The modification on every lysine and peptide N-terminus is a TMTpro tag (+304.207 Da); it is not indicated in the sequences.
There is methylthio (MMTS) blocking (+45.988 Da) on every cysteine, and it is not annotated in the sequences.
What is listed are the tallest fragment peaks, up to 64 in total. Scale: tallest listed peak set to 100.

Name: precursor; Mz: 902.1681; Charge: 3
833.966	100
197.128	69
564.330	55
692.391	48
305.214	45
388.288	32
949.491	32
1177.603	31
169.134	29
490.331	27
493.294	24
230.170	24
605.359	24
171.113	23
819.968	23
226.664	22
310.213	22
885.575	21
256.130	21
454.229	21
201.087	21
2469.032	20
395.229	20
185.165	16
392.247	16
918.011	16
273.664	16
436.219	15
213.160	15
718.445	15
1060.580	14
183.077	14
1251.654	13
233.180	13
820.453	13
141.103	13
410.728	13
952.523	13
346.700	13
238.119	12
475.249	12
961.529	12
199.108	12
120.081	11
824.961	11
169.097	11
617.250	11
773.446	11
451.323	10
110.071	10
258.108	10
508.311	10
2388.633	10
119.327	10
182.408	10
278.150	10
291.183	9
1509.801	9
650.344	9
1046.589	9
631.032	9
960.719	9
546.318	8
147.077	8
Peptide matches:
* STAQQELDGKPASPTPVIVAS: 99%
Chemical formula: C106[13C]14H200N26[15N]4O39 | Theoretical neutral mass: 2703.4940 Da | Intensity explained: 47% | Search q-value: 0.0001 | Protein's organism: Homo sapiens | Specificity: one end was not made by the enzyme | Stretches of unproven order: L7-D8, G9-K10, P11-A12, P14-T15, P16-S21
Peak annotations: 238.119 (internal-PAS-18), 256.130 (internal-PAS), 305.214 (tag ion), 310.213 (internal-PVI), 392.247 (b1), 395.229 (internal-PTPV), 454.229 (internal-PASPT), 493.294 (b2), 508.311 (internal-PTPVI), 546.318 (b3-18), 564.330 (b3), 605.359 (internal-DGK), 692.391 (b4), 718.445 (internal-LDGK), 820.453 (b5), 824.961 (b10-18^2), 833.966 (b10^2), 918.011 (b12^2), 949.491 (b6), 952.523 (b13-18^2), 961.529 (b13^2), 1060.580 (b15^2), 1177.603 (b8)

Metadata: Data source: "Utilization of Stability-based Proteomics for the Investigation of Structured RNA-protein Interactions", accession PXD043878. organism=Homo sapiens. The sample: strain: LNCaP; material: nuclear lysate. Cleavage enzyme: trypsin. Acquisition: HCD on Orbitrap Exploris 480.